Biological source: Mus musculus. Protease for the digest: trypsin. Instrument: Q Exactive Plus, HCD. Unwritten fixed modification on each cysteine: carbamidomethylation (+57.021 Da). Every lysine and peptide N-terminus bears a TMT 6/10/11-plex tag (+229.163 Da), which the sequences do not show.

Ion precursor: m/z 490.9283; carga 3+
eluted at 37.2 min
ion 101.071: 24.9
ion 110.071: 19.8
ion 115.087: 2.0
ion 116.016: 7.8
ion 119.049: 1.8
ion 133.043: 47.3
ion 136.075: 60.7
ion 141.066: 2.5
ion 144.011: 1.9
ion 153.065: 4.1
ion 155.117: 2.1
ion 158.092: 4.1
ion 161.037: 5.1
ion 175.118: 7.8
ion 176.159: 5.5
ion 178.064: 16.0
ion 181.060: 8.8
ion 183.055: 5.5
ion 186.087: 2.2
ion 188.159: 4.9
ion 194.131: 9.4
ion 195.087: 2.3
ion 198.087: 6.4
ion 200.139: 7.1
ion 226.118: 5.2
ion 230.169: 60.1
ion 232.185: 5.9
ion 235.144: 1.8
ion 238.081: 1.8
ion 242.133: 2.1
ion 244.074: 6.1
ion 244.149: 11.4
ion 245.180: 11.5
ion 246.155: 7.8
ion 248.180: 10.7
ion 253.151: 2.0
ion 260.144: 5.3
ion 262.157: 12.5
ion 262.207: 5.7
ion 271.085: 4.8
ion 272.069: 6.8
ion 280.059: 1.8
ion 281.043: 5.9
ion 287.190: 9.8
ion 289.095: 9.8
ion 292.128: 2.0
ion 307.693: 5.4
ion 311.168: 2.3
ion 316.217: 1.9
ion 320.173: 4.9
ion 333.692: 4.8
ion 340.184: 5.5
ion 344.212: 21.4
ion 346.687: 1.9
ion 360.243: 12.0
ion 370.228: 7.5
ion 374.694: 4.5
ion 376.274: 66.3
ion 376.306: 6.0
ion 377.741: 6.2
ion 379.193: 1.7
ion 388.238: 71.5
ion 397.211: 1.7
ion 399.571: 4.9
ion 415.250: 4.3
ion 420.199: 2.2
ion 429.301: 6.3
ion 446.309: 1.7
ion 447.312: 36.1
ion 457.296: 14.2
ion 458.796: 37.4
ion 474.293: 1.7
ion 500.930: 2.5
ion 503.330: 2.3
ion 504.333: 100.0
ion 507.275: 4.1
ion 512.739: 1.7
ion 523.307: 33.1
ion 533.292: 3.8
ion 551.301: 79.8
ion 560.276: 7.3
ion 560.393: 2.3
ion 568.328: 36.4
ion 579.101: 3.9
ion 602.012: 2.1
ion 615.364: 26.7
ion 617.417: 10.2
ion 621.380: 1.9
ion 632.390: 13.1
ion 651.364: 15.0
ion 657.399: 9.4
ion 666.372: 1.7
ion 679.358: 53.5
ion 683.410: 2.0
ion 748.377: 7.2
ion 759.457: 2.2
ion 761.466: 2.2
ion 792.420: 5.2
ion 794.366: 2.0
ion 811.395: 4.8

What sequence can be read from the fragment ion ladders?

In neutral form, the 3+ precursor at m/z 490.9283 has a mass of 1469.763 Da.

The y ladder begins at 19.018 (water plus a proton) and is read from the C-terminus:
y1 376.274: +357.256 = K(+229.16)
y2 447.312: +71.038 = A
y3 504.333: +57.021 = G
y4 632.390: +128.057 = Q
y5 792.420: +160.030 = C(+57.02)
Gap between the last y ion and the whole peptide (MH+): 678.35 = an open gap

b series, read from the N-terminus, beginning at a proton (1.007):
b1 287.190: +286.183 = G with the terminal +229.16
b2 388.238: +101.048 = T
b3 551.301: +163.063 = Y
b4 679.358: +128.057 = Q

The matched peptide reads GTYQCQGAK and has a calculated mass of 1469.770 Da.

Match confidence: 0.99
Assignments: 376.274 = y1+ | 447.312 = y2+ | 504.333 = y3+ | 632.390 = y4+ | 792.420 = y5+ | 287.190 = b1+ | 388.238 = b2+ | 551.301 = b3+ | 679.358 = b4+ | 429.301 = y2-H2O+ | 615.364 = y4-NH3+ | 370.228 = b2-H2O+ | 533.292 = b3-H2O+ | 360.243 = a2+ | 523.307 = a3+ | 651.364 = a4+ | 158.092 = QG-CO internal | 186.087 = QG internal | 289.095 = QC internal | 292.128 = YQ internal | 101.071 = imm Q | 133.043 = imm C(cam) | 136.075 = imm Y | 230.169 = cleaved tag